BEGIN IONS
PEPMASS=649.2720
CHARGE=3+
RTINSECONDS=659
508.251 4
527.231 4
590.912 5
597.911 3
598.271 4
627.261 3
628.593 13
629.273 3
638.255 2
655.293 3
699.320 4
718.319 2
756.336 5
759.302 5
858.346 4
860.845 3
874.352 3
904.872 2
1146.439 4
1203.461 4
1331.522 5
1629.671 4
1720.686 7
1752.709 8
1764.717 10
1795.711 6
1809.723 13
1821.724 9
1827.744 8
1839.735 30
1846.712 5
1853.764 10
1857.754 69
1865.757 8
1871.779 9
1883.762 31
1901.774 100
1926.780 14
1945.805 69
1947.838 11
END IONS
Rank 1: HPVSSPMTAEEGTAFHHS and an aluminium ion in place of three protons (+23.958 Da), position not fixed by the fragments (40%)
Neutral mass: 1944.794 Da
Ions assigned: b5 at 508.25, y4 at 527.23, y5 at 598.27, y6 at 699.32, b7-H2O at 718.32, y7 at 756.34, y17^2 at 904.87, precursor at 1945.81

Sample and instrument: Source organism: Akkermansia muciniphila ATCC BAA-835. Recorded for this sample: strain: ATCC BAA-835; treatment: monoculture; medium: BHI base medium; material: cell pellet; time: 24 h. The sample was digested using trypsin. Acquisition instrument: timsTOF Pro.